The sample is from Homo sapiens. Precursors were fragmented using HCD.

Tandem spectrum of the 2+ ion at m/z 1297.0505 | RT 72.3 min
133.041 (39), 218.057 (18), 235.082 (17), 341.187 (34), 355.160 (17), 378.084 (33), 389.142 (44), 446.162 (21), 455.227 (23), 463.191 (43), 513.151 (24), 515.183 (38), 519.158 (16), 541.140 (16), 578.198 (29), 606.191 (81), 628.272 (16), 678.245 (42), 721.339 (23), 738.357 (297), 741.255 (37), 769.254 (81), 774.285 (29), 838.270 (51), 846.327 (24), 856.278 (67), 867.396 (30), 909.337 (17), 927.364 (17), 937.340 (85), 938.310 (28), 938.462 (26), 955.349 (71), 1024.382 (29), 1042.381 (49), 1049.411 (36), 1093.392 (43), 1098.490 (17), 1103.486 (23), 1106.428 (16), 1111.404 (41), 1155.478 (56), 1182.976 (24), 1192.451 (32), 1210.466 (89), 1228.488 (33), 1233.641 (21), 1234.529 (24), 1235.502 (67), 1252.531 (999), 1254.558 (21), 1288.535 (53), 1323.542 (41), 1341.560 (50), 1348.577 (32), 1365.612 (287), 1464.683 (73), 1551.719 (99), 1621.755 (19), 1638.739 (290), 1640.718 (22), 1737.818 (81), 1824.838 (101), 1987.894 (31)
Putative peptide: DLC[Carbamidomethyl]GC[Carbamidomethyl]YSVSSVLPGC[Carbamidomethyl]AQPWNHGE (confidence 0.99)
Modified residues: carbamidomethylation on C3, carbamidomethylation on C5 and carbamidomethylation on C15 | Formula: C109H161N31O37S3 | Theoretical neutral mass: 2592.0832 Da | Matched intensity: 71% | Cleavages seen: 12 of 22
Ion assignments: 1252.531 -> y11, 1638.739 -> y15, 1365.612 -> y12, 1824.838 -> y17, 1551.719 -> y14, 1210.466 -> b11-H2O, 937.340 -> b8-H2O, 606.191 -> b5, 1737.818 -> y16, 769.254 -> b6, 1464.683 -> y13, 955.349 -> b8, 1235.502 -> y11-NH3, 1155.478 -> y10, 1288.535 -> p-NH3^2, 838.270 -> b7-H2O, 1341.560 -> b12, 1042.381 -> b9, 389.142 -> b3, 1111.404 -> b10-H2O, 133.041 -> C(cam) immonium, 1228.488 -> b11, 1348.577 -> y12-NH3, 1987.894 -> y18, 1024.382 -> b9-H2O, 1234.529 -> y11-H2O, 1182.976 -> y21^2, 446.162 -> b4, 218.057 -> int(C[Carbamidomethyl]G), 927.364 -> a8